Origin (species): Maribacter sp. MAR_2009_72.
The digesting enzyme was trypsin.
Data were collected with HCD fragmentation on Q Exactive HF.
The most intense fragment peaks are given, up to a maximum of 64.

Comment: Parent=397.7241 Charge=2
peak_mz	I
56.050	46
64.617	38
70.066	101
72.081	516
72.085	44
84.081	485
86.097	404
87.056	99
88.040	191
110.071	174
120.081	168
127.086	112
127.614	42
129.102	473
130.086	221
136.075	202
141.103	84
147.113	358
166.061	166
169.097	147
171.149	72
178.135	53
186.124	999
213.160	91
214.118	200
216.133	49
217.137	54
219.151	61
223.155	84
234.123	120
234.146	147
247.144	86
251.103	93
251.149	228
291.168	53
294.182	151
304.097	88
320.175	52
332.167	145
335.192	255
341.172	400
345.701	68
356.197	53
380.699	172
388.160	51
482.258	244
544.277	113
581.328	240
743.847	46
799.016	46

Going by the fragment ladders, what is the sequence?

The precursor at m/z 397.7241 with charge 2+ has a neutral mass of 793.434 Da.

y ions in order from the C-terminus, measured from water plus a proton (19.018):
y1 147.113: +128.095 = K
y2 234.146: +87.033 = S
y3 335.192: +101.046 = T
y4 482.258: +147.066 = F
y5 581.328: +99.070 = V
Spacing between the final y ion and MH+: 213.11 = perhaps G + R, or N + V (order unknown)

Putting the steps together: (213.11 Da)VFTSK. This is not a full sequence.

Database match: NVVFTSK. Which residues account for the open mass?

213.11: NV, 213.111 by calculation
The whole peptide comes to 793.433 Da, against 793.434 measured.

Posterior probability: 98%
Explained peaks:
147.113: y1
234.146: y2
335.192: y3
482.258: y4
581.328: y5
291.168: y5++
214.118: b2
129.102: y1-H2O
130.086: y1-NH3
216.133: y2-H2O
544.277: b5-NH3
87.056: a1
186.124: a2
219.151: internal-VF-CO
247.144: internal-VF
72.081: immonium V
84.081: immonium K-NH3
120.081: immonium F